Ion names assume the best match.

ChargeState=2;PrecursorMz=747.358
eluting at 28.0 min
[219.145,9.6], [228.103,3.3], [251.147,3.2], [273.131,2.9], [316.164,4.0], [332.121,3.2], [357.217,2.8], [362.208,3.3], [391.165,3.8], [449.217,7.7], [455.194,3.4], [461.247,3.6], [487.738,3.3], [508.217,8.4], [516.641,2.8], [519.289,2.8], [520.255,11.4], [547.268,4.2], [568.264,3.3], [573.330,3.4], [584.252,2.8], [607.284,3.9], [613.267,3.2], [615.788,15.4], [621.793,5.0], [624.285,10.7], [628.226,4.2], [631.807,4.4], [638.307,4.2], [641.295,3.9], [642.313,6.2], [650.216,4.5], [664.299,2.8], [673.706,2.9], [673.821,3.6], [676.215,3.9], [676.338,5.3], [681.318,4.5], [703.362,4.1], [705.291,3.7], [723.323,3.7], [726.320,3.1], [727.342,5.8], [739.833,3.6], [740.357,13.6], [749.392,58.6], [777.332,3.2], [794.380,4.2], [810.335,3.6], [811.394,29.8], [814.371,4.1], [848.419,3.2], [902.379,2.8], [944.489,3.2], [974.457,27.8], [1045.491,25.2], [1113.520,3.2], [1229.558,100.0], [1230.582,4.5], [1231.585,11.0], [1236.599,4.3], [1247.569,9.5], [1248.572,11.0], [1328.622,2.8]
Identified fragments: 1229.558 is y10-H2O+, 811.394 is y7+, 974.457 is y8+, 1045.491 is y9+, 740.357 is y6+, 520.255 is b4+, 1248.572 is y10+ isotope, 624.285 is y10++, 1247.569 is y10+, 508.217 is int. W(ox)AYA, 449.217 is b3+, 723.323 is y6-NH3+, 673.821 is y11++, 1328.622 is y11-H2O+
Sequence: FVW(ox)AYANTYSQK, probability 90%
Elemental formula: C71H96N16O20
Neutral mass: 1492.701 Da
Order not fixed by the main ion series: N7-K12

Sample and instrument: In terms of species, the sample is from Flavobacterium johnsoniae. Protein digestion was performed with trypsin. The instrument was timsTOF Pro.